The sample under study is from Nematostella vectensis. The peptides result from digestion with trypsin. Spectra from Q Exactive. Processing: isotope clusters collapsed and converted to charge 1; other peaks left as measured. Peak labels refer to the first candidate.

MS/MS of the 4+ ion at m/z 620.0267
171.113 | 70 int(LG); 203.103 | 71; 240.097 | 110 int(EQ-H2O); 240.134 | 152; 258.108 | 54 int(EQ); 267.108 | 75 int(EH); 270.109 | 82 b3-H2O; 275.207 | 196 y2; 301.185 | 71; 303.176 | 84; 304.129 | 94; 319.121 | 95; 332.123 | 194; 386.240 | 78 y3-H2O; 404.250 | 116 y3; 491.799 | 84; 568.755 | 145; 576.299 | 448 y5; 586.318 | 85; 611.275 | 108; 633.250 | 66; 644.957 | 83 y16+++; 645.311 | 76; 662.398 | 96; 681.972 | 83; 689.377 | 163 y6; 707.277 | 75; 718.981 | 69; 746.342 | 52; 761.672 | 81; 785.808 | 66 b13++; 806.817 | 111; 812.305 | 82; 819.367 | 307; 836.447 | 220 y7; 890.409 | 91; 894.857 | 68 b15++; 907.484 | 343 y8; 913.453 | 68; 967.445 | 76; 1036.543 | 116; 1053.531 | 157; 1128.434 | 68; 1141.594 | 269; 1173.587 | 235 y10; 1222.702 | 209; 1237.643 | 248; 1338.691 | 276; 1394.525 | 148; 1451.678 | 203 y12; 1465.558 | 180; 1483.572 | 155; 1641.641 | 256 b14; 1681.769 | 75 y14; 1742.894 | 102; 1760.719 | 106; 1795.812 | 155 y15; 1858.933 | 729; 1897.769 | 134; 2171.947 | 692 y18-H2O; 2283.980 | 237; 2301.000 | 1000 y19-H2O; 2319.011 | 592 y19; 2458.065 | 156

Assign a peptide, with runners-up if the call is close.
GTEQEHNTEYDHEAFLGDEKK (99%)

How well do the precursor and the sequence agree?
A theoretical m/z of 620.0267 puts the error at -0.1 ppm.

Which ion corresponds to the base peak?
m/z 2301.000 is due to y19-H2O, that is, the last 19 residues (EQEHNTEYDHEAFLGDEKK), charge 1+ after loss of water.